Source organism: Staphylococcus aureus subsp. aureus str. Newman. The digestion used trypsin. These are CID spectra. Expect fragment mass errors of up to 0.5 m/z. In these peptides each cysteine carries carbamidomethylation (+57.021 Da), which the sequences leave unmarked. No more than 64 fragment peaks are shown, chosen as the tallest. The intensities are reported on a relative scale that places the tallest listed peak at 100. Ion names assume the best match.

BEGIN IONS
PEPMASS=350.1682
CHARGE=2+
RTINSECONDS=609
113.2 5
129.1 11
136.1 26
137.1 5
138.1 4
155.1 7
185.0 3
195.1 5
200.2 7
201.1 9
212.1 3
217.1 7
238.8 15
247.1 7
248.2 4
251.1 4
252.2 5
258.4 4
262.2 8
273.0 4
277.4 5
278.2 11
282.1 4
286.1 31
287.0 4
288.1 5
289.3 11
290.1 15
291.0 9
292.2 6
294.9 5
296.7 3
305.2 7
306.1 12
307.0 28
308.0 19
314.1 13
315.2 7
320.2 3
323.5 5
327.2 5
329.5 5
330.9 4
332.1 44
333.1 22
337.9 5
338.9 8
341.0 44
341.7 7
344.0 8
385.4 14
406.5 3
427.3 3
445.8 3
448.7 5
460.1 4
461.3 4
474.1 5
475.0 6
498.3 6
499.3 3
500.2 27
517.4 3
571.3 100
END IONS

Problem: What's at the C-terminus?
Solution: Arginine, R.

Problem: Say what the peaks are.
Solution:
314.1  y2
385.4  y3
500.2  y4
571.3  y5
286.1  y5^2
129.1  b2
200.2  b3
341.0  precursor-H2O^2

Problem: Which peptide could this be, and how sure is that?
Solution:
#1 GAADAER(+10.01), 98%

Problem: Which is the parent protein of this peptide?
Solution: Catalase (katA, Q9L4S1), residues 102 to 108; it is shared, with other genes numbering 4.